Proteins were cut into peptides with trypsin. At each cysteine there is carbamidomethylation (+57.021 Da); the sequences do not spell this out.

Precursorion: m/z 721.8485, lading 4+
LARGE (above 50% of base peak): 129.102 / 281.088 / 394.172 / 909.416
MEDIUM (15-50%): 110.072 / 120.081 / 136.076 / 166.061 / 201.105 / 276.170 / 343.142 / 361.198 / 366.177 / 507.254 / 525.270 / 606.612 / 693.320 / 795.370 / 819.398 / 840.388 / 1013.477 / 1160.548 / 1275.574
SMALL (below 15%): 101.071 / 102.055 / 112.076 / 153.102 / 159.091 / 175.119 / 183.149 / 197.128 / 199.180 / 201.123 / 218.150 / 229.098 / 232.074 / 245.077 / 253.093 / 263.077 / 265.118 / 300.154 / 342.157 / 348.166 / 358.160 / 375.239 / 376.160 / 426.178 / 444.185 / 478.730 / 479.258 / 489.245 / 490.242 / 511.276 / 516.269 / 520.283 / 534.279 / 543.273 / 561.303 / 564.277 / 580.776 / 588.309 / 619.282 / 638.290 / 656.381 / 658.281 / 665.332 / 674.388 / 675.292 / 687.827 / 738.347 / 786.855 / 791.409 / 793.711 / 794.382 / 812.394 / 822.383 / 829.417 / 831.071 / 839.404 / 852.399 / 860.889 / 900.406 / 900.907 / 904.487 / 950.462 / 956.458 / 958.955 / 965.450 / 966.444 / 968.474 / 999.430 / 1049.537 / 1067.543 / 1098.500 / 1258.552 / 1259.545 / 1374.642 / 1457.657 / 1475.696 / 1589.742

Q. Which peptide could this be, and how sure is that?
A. (fo)-HDIIGEFKVPMNTVDFGHVTEEWR, high, 85%

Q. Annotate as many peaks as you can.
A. 102.06 [imm. E] | 110.07 [imm. H] | 120.08 [imm. F] | 159.09 [imm. W] | 166.06 [b1] | 175.12 [y1] | 197.13 [int VP] | 201.12 [int TV] | 253.09 [a2] | 263.08 [b2-H2O] | 276.17 [int FK] | 281.09 [b2] | 300.15 [int IGE] | 342.16 [int FGH] | 343.14 [int PMN] | 361.20 [y2] | 366.18 [a3] | 375.24 [int FKV] | 376.16 [b3-H2O] | 394.17 [b3] | 478.73 [y7++] | 479.26 [a4] | 489.25 [b4-H2O] | 490.24 [y3] | 507.25 [b4] | 525.27 [b9-H2O++] | 534.28 [b9++] | 564.28 [b5] | 580.78 [y9++] | 606.61 [y15+++] | 619.28 [y4] | 638.29 [y10++] | 658.28 [int PMNTVD] | 687.83 [y11++] | 693.32 [b6] | 738.35 [y12++] | 786.86 [y13-NH3++] | 795.37 [y13++] | 812.39 [a7] | 819.40 [y6] | 822.38 [b7-H2O] | 831.07 [y21+++] | 840.39 [b7] | 860.89 [y14++] | 900.41 [y15-H2O++] | 900.91 [y15-NH3++] | 909.42 [y15++] | 956.46 [y7] | 958.96 [y16++] | 968.47 [b8] | 1013.48 [y8] | 1049.54 [b9-H2O] | 1067.54 [b9] | 1160.55 [y9] | 1258.55 [y10-NH3] | 1259.55 [y10-NH3 13C] | 1275.57 [y10] | 1374.64 [y11] | 1475.70 [y12] | 1589.74 [y13]

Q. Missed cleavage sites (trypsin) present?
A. 1, C-terminal to K8.

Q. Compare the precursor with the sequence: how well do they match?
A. A theoretical m/z of 721.8485 puts the error at 0.0 ppm.